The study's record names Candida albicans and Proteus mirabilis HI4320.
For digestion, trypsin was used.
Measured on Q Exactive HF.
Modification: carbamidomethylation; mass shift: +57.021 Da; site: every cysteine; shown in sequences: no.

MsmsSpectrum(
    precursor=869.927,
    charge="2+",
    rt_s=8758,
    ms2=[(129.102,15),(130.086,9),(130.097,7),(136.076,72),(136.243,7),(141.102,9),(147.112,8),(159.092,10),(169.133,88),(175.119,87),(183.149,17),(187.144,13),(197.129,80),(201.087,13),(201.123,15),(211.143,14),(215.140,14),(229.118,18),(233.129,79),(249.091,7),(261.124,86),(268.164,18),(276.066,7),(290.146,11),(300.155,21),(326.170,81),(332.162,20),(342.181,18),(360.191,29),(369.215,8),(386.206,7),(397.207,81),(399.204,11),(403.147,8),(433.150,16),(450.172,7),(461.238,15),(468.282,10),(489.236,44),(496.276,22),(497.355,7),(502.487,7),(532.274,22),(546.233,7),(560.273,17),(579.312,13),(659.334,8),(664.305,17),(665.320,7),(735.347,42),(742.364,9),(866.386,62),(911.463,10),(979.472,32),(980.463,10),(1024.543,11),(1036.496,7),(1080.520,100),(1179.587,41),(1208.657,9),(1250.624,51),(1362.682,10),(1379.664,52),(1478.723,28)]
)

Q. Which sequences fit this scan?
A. YPVEAVTIMATICDR
Estimated confidence: almost certain, 99%

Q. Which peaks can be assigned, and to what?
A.
mz,ion
136.08,imm. Y
169.13,PV-CO internal
175.12,y1+
187.14,TI-CO internal
197.13,PV internal
201.09,EA internal
201.12,VT internal
215.14,TI internal
229.12,VE internal
233.13,a2+
261.12,b2+
276.07,CD internal
290.15,y2+
300.16,VEA internal
326.17,PVE internal
342.18,b3-H2O+
360.19,b3+
397.21,PVEA internal
433.15,y3-NH3+
450.17,y3+
461.24,a4+
489.24,b4+
496.28,PVEAV internal
532.27,a5+
546.23,y4-NH3+
560.27,b5+
659.33,b6+
664.31,y5+
735.35,y6+
866.39,y7+
979.47,y8+
1080.52,y9+
1179.59,y10+
1250.62,y11+
1379.66,y12+
1478.72,y13+

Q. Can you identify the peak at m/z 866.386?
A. The m/z 866.386 peak is y7+, meaning the last 7 residues (MATICDR), charge 1+.